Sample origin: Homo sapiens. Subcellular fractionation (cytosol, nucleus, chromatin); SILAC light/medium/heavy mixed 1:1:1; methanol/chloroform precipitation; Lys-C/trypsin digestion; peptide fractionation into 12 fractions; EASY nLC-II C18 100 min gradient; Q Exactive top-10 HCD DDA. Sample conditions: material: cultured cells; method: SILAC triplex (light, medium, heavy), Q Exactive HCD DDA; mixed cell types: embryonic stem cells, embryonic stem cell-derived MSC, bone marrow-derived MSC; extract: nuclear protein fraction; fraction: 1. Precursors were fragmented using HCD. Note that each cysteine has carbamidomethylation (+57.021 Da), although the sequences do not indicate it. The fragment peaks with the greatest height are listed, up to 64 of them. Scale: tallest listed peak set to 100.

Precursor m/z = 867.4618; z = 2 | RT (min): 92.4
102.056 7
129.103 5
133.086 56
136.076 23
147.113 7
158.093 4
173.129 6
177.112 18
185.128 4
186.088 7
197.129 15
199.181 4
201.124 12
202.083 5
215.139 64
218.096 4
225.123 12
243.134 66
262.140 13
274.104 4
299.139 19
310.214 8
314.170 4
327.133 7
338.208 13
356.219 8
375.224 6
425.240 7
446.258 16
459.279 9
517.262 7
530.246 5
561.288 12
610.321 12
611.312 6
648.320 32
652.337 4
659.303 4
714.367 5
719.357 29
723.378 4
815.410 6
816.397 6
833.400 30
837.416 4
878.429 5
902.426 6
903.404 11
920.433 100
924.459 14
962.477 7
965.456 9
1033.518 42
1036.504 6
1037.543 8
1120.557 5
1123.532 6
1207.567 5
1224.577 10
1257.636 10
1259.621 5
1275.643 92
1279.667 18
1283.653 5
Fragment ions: 147.11 y1 | 262.14 y2 | 375.22 y3 | 446.26 y4 | 561.29 y5 | 648.32 y6 | 719.36 y7 | 833.40 y8 | 920.43 y9 | 1033.52 y10 | 517.26 y10 2+ | 1275.64 y12 | 129.10 y1-H2O | 902.43 y9-H2O | 903.40 y9-NH3 | 1257.64 y12-H2O | 158.09 int NA-CO | 173.13 int IS-CO | 185.13 int AL | 186.09 int NA | 201.12 int IS | 202.08 int SN | 215.14 int EL-CO | 225.12 int EL-H2O | 243.13 int EL | 274.10 int ASD | 338.21 int ELI-H2O | 356.22 int ELI | 102.06 imm(E)
Interpretation: [Acetyl]-FLRELISNASDALDK (near certain)
Modified residues: acetylation on the N-terminus
Molecular formula: C76H124N20O26
Explained intensity: 65%
Bonds covered: 11 of 14
Precursor neutral mass: 1732.909 Da
Order taken from the database: F1-R3, E4-L5